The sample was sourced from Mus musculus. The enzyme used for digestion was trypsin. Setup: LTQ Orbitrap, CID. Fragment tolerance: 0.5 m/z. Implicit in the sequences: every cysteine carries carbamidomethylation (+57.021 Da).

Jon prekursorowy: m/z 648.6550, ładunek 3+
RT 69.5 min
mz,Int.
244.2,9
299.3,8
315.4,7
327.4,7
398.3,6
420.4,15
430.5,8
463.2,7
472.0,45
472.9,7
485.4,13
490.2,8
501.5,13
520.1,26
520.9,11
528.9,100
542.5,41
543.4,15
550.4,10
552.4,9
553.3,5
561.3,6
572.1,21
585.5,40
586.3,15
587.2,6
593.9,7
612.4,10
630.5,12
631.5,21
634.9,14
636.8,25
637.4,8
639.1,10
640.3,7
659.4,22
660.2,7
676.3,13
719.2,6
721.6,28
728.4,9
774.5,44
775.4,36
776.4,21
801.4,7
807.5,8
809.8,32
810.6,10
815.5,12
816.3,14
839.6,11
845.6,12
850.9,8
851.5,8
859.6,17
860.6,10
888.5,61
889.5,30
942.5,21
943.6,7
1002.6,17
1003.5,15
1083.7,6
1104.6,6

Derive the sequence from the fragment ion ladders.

The precursor's neutral mass is 1942.943 Da, given m/z 648.6550 and charge 3+.

y series, read from the C-terminus, beginning at water plus a proton (19.018):
y2 244.2: +225.2 = a mass that would fit K/Q + P
y3 315.4: +71.2 = A
y5 485.4: +170.0 = a mass that would fit A + V, or G + L/I
y7 659.4: +174.0 = tentatively S + S
y8 774.5: +115.1 = D
y9 845.6: +71.1 = A
y10 942.5: +96.9 = P
Remaining mass between the last y ion and MH+: 1001.5 = an unassigned stretch

Reading from the N-terminal end, the b series starts at a proton (1.007):
b ion 490.2: +489.2 = an unassigned stretch
b ion 676.3: +186.1 = W
b ion 888.5: +212.2 = a mass that would fit D + P, or L/I + V
b ion 1002.6: +114.1 = N

Combined: [gap 489.2]W[gap 212.2]NPAD[gap 174.0][gap 170.0]A[gap 225.2]. These steps give only the mass of each gap.

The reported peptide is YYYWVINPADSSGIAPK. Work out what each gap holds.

489.2 = YYY (calculated 489.190)
212.2 = VI (calculated 212.152)
174.0 = SS (calculated 174.064)
170.0 = GI (calculated 170.106)
225.2 = PK (calculated 225.148)
Total: 1942.947 Da calculated, 1942.943 Da from the precursor.

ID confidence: 0.99
Annotation: 244.2 y2; 299.3 a2; 315.4 y3; 472.0 y10^2+; 485.4 y5; 490.2 b3; 528.9 y11^2+; 550.4 b8^2+; 585.5 y12^2+; 659.4 y7; 660.2 y7 M+1; 676.3 b4; 721.6 b12-H2O^2+; 728.4 y14^2+; 774.5 y8; 809.8 y15^2+; 815.5 b14^2+; 845.6 y9; 850.9 b15^2+; 888.5 b6; 889.5 b6 M+1; 942.5 y10; 943.6 y10 M+1; 1002.6 b7